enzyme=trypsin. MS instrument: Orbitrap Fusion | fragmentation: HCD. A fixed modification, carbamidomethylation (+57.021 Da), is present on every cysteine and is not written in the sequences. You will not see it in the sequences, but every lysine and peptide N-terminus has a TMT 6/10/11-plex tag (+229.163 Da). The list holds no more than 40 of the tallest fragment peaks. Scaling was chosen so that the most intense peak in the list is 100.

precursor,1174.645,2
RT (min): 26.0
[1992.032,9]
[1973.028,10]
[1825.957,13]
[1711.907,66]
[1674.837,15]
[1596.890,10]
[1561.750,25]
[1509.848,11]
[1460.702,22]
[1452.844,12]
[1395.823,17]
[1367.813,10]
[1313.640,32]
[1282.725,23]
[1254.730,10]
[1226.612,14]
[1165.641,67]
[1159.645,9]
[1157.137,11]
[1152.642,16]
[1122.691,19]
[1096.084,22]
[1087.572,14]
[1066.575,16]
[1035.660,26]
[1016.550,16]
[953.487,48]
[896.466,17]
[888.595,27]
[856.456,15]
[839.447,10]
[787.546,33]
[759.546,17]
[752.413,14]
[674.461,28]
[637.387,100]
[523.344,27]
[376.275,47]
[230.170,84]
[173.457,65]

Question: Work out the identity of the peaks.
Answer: 376.275: y1; 523.344: y2; 637.387: y3; 752.413: y4; 839.447: y5; 896.466: y6; 953.487: y7; 1066.575: y8; 1226.612: y9; 1313.640: y10; 1460.702: y11; 1561.750: y12; 1674.837: y13; 1016.550: y14++; 674.461: b2; 787.546: b3; 888.595: b4; 1035.660: b5; 1122.691: b6; 1282.725: b7; 1395.823: b8; 1452.844: b9; 1509.848: b10; 1596.890: b11; 1711.907: b12; 856.456: b12++; 1825.957: b13; 1973.028: b14; 759.546: a3; 1254.730: a7; 1367.813: a8; 1165.641: p-H2O++; 230.170: intact tag

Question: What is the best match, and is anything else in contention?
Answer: SKLTFSCLGGSDNFK
Match confidence: high, 99%

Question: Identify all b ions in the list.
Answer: b2, b3, b4, b5, b6, b7, b8, b9, b10, b11, b12, b13 and b14.